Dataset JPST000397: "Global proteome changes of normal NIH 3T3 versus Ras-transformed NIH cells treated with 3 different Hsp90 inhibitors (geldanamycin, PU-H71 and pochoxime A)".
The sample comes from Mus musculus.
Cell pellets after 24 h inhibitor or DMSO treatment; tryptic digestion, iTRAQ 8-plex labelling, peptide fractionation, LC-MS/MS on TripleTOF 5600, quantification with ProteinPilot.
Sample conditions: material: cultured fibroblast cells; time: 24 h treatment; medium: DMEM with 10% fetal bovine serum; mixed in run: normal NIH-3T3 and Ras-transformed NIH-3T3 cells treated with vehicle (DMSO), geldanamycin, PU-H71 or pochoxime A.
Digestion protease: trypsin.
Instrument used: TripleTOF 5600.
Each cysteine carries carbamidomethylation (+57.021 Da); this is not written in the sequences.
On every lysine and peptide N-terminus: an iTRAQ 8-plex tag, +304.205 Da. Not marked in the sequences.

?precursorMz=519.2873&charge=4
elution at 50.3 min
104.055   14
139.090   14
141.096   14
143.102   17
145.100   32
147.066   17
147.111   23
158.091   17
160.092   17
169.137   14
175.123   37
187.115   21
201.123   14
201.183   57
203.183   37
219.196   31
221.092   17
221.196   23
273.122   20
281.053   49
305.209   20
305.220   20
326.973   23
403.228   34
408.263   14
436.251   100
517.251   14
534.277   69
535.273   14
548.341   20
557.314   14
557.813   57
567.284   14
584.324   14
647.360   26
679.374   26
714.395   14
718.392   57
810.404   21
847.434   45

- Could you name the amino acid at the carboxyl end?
  Arginine, written R.

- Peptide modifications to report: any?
  No, nothing to report.

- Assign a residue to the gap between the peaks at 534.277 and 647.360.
  Gap of 113.083 observed, consistent with residue mass 113.084 for leucine or isoleucine (L/I).

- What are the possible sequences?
  MMKDLEALMLDR [very strong, 99%]

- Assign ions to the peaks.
  403.228 y3
534.277 y4
647.360 y5
718.392 y6
847.434 y7
436.251 b1
567.284 b2
557.813 b4(2+)
714.395 b7(2+)
158.091 y1-17
273.122 y2-17
517.251 y4-17
408.263 a1
679.374 int MKD
104.055 Imm-M
305.209 tag ion

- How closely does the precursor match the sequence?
  The m/z calculates to 519.2884, so the error is -2.2 ppm.

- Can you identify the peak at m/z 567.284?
  The ion b2 gives the peak at m/z 567.284; it corresponds to the first 2 residues (MM), charge 1+.

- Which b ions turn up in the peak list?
  b1, b2, b4 and b7.

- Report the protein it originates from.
  Phosphoglucomutase-1 (Pgm1, Q9D0F9), residues 441 to 452.